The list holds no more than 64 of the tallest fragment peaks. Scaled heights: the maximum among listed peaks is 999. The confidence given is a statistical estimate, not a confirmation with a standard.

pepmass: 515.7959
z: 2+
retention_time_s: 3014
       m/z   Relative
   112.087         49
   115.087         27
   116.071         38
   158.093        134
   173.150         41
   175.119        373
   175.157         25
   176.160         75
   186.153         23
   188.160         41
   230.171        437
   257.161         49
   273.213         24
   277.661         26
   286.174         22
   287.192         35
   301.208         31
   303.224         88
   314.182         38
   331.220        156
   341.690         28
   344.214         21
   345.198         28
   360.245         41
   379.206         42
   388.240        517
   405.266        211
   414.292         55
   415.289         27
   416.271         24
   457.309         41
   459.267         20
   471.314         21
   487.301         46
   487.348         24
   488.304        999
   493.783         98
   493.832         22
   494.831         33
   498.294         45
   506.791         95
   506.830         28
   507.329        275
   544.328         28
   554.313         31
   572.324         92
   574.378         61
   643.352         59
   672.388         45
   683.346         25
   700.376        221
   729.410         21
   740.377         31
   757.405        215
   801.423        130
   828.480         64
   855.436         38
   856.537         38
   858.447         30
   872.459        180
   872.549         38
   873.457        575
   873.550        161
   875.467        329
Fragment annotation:
- y1 +R, 175.119
- y4 +QGV, 459.267
- y6 +PS, 643.352
- b1 +[TMT6plex]-T, 331.220
- b2 +G, 388.240
- b4 +PS, 572.324
- b5 +Q, 700.376
- b6 +G, 757.405
- y1-NH3, 158.093
- y2-NH3, 257.161
- y3-NH3, 314.182
- b4-H2O, 554.313
- b6-NH3, 740.377
- a1, 303.224
- a2, 360.245
- a4, 544.328
- a5, 672.388
- a6, 729.410
- precursor-H2O++, 506.791
- imm. R-NH3, 112.087
- cleaved tag, 230.171
Candidate peptides:
  [TMT6plex]-TGPSQGVR, probability 99%
Modified residues: a TMT 6/10/11-plex tag on the N-terminus
Formula: C40[13C]4H76N13[15N]O14
Precursor mass error: +0.2 ppm
Backbone bonds with an ion: 6 of 7
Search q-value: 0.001
From protein: Thioesterase domain-containing protein (Synpcc7942_0701, Q31QD6)
Location: 91-98

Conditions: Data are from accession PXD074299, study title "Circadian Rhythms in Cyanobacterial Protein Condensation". Species: Synechococcus elongatus PCC 7942 = FACHB-805. The study asks how the circadian clock controls glycogen metabolism in the cyanobacterium Synechococcus elongatus PCC 7942, focusing on rhythmic condensation of glycogen synthase GlgA. Cells collected at dawn and dusk were separated into insoluble pellet and soluble supernatant fractions, and their proteomes were compared by TMT-labelled quantitative proteomics. Experimental condition: strain: PCC 7942; time: dusk; extract: insoluble pellet fraction. Protease: trypsin. Spectra from Orbitrap Fusion Lumos, fragmentation method HCD.